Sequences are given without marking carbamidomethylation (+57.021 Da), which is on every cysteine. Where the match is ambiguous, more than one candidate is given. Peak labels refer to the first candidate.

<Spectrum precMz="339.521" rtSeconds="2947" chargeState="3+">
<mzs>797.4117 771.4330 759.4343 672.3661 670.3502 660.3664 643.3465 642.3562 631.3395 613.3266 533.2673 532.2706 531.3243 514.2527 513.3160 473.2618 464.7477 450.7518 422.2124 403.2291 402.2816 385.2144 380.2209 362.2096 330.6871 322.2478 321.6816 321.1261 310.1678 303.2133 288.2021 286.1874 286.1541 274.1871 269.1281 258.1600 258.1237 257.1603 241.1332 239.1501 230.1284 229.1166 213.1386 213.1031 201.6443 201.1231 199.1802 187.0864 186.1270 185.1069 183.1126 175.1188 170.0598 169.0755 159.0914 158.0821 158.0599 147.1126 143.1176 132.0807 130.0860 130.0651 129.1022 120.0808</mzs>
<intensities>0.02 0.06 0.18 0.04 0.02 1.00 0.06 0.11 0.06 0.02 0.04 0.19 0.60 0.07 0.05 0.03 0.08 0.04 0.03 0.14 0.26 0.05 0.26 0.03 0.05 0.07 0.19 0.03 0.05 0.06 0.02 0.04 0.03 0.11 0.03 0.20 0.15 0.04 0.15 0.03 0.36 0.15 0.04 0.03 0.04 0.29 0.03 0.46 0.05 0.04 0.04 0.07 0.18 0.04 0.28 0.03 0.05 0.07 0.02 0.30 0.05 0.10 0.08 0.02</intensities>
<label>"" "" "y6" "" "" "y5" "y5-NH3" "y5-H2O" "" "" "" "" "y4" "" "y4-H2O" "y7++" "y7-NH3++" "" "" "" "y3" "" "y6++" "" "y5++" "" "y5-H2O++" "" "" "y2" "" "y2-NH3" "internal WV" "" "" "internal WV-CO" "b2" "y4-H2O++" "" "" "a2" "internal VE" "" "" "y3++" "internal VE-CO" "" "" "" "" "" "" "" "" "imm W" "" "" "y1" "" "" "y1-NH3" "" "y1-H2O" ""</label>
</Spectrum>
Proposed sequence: AWVEEVRK
Chance of being right: 0.99
Calculated monoisotopic mass: 1015.5451 Da
Bond coverage: 7 of 7
Protein: Nucleolar protein 10 (NOL10, Q9BSC4)
Protein positions: 556-563
Protein's organism: Homo sapiens
Observed mass: 1015.541 Da
Residues the ladder does not order: none

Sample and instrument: Organism of origin: Homo sapiens. Sample conditions: run type: fraction series; strain: HEK293; material: cells; dose: 250 µg peptide; fraction: 05. Cleaved with trypsin. How were the ions fragmented? By HCD.